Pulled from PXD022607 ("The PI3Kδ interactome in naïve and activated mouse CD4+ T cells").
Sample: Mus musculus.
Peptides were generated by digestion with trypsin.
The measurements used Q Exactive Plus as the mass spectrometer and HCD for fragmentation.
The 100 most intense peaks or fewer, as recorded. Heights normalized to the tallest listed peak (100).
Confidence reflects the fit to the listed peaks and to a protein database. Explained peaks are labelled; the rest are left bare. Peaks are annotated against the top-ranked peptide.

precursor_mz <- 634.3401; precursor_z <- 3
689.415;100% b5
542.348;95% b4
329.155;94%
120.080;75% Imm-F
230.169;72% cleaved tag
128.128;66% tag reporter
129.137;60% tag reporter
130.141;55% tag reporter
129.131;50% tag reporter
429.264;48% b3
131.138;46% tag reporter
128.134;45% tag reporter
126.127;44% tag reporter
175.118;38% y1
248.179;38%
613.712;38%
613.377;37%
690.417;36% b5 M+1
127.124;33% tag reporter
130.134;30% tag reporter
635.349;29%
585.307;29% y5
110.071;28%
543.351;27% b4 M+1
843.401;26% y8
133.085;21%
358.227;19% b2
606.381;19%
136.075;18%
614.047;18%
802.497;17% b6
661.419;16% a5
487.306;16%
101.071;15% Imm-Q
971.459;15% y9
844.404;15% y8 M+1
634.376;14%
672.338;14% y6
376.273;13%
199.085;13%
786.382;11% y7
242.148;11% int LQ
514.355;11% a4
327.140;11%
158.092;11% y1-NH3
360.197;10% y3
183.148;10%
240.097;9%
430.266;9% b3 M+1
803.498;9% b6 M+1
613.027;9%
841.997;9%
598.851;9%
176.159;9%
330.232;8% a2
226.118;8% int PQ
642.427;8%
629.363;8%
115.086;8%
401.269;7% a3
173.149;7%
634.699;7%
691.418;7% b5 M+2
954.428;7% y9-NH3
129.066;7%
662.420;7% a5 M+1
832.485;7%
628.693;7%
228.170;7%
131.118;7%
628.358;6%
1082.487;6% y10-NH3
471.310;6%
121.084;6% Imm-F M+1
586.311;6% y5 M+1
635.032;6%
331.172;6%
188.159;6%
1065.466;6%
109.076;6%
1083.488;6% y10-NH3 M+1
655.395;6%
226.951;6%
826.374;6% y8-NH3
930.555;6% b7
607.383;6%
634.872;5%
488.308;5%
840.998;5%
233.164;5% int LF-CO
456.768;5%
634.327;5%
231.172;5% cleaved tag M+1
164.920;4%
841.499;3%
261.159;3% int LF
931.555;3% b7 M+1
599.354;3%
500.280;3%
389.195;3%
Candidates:
1) (tmt)-GAALFLQQGNSPQGQR	99%
Modifications: a TMT 6/10/11-plex tag on the N-terminus | Elemental formula: C79[13C]4H134N25[15N]O25 | Calculated mass: 1900.0118 Da | Precursor mass error: -7.0 ppm | Backbone bonds with an ion: 12 of 15 | Taxon: Mus musculus | Residues whose order the peaks leave open: G1-A2, P12-Q13, G14-Q15